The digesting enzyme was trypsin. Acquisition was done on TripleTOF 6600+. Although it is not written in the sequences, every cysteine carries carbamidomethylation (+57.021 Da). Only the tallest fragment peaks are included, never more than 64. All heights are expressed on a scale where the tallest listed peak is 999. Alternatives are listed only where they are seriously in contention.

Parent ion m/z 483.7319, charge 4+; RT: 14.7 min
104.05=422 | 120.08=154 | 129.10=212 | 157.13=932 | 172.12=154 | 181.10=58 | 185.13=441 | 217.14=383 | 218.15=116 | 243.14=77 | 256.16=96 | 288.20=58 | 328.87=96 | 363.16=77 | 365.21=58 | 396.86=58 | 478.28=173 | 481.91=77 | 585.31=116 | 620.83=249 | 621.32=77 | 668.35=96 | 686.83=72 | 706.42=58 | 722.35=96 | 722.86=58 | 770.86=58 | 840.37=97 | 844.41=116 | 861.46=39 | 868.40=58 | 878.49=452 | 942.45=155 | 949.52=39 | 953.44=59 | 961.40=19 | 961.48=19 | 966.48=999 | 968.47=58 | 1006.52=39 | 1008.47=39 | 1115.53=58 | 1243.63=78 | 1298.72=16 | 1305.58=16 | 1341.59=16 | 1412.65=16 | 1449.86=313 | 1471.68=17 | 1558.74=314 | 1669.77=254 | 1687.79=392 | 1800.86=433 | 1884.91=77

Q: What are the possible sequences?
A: MIEDAEKFKSSDDAFAK
Match confidence: very high
Other contenders: n/a

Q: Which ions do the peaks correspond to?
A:
ion	m/z
imm(M)	104.05
imm(F)	120.08
y1-H2O	129.10
a2	217.14
y2	218.15
y13^3	481.91
y12^2	686.83
y13^2	722.35
y14-H2O^2	770.86
y8	840.37
y15^2	844.41
y9	968.47
y10	1115.53
y11	1243.63
y14	1558.74
y15-H2O	1669.77
y15	1687.79
y16	1800.86

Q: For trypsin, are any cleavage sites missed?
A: Missed after K7 and K9; count 2.

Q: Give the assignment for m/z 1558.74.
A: The signal at m/z 1558.74 is annotated y14: the last 14 residues (DAEKFKSSDDAFAK), charge 1+.

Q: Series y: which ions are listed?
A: y2, y8, y9, y10, y11, y12, y13, y14, y15 and y16.